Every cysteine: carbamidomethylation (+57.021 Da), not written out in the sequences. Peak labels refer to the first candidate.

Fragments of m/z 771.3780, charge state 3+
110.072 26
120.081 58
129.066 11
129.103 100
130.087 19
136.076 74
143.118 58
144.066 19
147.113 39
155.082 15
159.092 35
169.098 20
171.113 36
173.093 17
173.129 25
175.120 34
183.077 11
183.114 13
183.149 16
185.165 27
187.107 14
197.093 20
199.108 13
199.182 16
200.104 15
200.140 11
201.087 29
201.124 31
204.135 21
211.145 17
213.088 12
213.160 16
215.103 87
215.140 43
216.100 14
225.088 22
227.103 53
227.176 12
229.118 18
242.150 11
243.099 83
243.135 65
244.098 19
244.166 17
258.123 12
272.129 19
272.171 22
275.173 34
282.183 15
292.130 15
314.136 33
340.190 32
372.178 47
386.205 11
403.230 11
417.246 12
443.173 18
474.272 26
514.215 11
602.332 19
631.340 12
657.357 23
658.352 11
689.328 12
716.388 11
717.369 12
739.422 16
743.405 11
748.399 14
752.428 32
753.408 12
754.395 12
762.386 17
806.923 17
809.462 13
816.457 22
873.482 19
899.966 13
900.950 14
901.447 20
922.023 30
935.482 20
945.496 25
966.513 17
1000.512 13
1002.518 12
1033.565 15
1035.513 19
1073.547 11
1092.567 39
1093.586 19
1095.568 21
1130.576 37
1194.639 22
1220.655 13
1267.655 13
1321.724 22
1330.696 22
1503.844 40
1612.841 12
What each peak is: 147.113 = y1+ | 204.135 = y2+ | 275.173 = y3+ | 403.230 = y4+ | 474.272 = y5+ | 602.332 = y6+ | 816.457 = y8+ | 945.496 = y9+ | 1092.567 = y10+ | 1220.655 = y11+ | 1321.724 = y12+ | 1612.841 = y14+ | 806.923 = y14++ | 899.966 = y15++ | 935.482 = y16++ | 1035.513 = y18++ | 243.099 = b2+ | 314.136 = b3+ | 443.173 = b4+ | 514.215 = b5+ | 129.103 = y1-H2O+ | 130.087 = y1-NH3+ | 187.107 = y2-NH3+ | 386.205 = y4-NH3+ | 716.388 = y13-H2O++ | 225.088 = b2-H2O+ | 215.103 = a2+ | 120.081 = Imm-F | 136.076 = Imm-Y | 159.092 = Imm-W
First choice: (+42.01)-AEAEAWYQTKFETLQAQAGK - high, 85%
Mods: acetylation on the N-terminus
Theoretical neutral mass: 2311.1121 Da
Error: +0.0 ppm
Explained intensity: 39%
Cleavages seen: 16 of 19
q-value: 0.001
Source protein: Keratin, type II cytoskeletal 7 (KRT7, P08729)
Taxon: Homo sapiens
Precursor neutral mass: 2311.112 Da
Order not fixed by the main ion series: A1-E2, Y7-Q8, T13-L14

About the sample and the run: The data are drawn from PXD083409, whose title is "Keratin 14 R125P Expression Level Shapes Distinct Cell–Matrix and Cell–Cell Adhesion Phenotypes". Organism(s): Homo sapiens. Enzyme: trypsin. The spectra were recorded on Q Exactive HF.